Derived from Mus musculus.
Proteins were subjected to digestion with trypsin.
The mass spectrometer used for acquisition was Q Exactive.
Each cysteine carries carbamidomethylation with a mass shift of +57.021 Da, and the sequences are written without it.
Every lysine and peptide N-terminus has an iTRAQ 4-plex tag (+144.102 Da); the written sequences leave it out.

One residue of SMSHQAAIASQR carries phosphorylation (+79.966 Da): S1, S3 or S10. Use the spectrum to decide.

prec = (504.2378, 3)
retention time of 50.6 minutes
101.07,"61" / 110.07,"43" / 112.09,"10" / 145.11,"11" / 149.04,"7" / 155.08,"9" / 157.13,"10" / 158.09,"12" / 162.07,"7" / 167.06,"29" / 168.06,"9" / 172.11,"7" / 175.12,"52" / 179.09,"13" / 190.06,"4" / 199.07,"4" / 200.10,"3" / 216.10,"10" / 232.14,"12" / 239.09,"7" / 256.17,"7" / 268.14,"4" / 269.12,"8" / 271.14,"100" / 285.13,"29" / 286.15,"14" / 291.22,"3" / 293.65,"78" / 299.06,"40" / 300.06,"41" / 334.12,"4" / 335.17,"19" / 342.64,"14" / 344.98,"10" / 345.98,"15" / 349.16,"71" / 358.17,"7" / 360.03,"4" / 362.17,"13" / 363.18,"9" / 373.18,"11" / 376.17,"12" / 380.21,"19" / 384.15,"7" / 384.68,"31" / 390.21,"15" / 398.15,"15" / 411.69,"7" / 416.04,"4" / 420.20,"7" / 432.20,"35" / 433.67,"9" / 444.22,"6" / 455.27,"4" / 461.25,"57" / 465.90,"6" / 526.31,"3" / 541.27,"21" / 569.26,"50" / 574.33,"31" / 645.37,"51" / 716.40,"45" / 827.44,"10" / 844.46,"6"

S3 carries the modification: SMS(ph)HQAAIASQR. S3 fits b1 at 232.14 and b2 at 363.18; the alternative, S1, fails to. A fit to y4 at 461.25, y6 at 645.37 and y7 at 716.40 is obtained with S3 and not with S10.

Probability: 99%
Fragment ions:
101.07 imm. Q
110.07 imm. H
112.09 imm. R-NH3
145.11 whole tag
158.09 y1-NH3
172.11 internal QA-CO
175.12 y1
200.10 internal QA
216.10 internal SQ
232.14 b1
256.17 internal AAI
271.14 internal QAA
285.13 b4-H3PO4++
286.15 y2-NH3
334.12 b4++
349.16 b5-H3PO4++
363.18 b2
373.18 y3-NH3
384.68 b6-H3PO4++
390.21 y3
398.15 b5++
420.20 b7-H3PO4++
432.20 b3-H3PO4
433.67 b6++
444.22 y4-NH3
461.25 y4
569.26 b4-H3PO4
574.33 y5
645.37 y6
716.40 y7
827.44 y8-NH3
844.46 y8